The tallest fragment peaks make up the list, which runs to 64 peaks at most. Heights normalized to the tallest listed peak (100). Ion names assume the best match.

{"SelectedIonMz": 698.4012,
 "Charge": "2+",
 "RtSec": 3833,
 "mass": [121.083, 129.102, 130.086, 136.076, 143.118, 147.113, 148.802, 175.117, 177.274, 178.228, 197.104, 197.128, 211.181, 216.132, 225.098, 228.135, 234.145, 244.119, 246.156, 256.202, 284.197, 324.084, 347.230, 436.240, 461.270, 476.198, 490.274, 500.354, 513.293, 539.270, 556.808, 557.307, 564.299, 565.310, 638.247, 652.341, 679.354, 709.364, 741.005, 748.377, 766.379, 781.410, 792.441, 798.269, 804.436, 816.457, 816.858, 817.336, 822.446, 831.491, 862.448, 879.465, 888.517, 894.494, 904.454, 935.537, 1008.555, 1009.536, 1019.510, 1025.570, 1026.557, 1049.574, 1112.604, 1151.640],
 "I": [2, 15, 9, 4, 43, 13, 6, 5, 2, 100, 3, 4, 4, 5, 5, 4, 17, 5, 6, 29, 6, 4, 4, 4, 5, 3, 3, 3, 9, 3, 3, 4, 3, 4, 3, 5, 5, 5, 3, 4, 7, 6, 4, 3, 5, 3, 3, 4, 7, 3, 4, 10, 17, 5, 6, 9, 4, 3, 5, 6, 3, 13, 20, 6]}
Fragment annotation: 147.113: y1 +K, 234.145: y2 +S, 347.230: y3 +L, 461.270: y4 +N, 831.491: y8, 888.517: y9 +G, 1025.570: y10 +H, 513.293: y10²⁺, 1112.604: y11 +S, 556.808: y11²⁺, 284.197: b2 +(cam)-LI, 565.310: b5 +SHG, 709.364: b7 +GS, 822.446: b8 +L, 935.537: b9 +L, 1049.574: b10 +N, 129.102: y1-H2O, 130.086: y1-NH3, 216.132: y2-H2O, 1008.555: y10-NH3, 490.274: b4-H2O, 804.436: b8-H2O, 143.118: a1, 256.202: a2, 197.104: int(SH-CO), 225.098: int(SH), 228.135: int(LN), 557.307: y11²⁺ iso1
Best candidate: (cam)-LISHGGSLLNLSK (70%)
Neutral mass: 1394.788 Da

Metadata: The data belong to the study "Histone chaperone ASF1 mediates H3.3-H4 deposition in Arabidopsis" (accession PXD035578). This one is from Arabidopsis thaliana. Experimental condition: strain: Col-0; method: IP-MS, 140 min gradient, Orbitrap. Enzyme used for proteolysis: trypsin. How were the ions fragmented? By HCD.